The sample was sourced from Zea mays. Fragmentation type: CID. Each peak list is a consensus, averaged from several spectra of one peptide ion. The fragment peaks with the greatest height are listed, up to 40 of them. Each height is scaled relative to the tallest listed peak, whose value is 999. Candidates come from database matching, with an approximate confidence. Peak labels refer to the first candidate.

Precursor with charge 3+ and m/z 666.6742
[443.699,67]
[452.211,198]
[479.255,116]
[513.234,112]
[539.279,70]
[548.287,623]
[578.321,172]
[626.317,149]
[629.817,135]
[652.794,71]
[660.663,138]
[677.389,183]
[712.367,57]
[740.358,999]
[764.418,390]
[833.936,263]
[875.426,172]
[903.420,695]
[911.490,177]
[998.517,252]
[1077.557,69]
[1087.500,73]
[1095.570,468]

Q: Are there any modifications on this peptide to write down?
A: No, there is none to report.

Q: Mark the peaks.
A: y(4) at 479.255 | y(5) +V at 578.321 | y(6) +V at 677.389 | y(7) +S at 764.418 | y(8) +F at 911.490 | y(9) +S at 998.517 | y(10) +P at 1095.570 | y(10)^2 at 548.287 | y(11)^2 +Y at 629.817 | b(5) at 513.234 | b(6) +L at 626.317 | b(7) +N at 740.358 | b(8) +Y at 903.420 | b(8)^2 at 452.211 | b(10) +PS at 1087.500 | y(10)-18 at 1077.557 | y(10)-18^2 at 539.279 | b(8)-17^2 at 443.699 | b(12)-17^2 at 652.794 | a(7) at 712.367 | a(8) at 875.426 | precursor-18^3 at 660.663

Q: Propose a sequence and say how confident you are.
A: {"SRPGDLNYPSFSVVFGQK": "high, 99%"}

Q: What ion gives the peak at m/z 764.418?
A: The m/z 764.418 peak is y(7), meaning the last 7 residues (SVVFGQK), charge 1+.

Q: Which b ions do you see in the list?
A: b5, b6, b7, b8 and b10.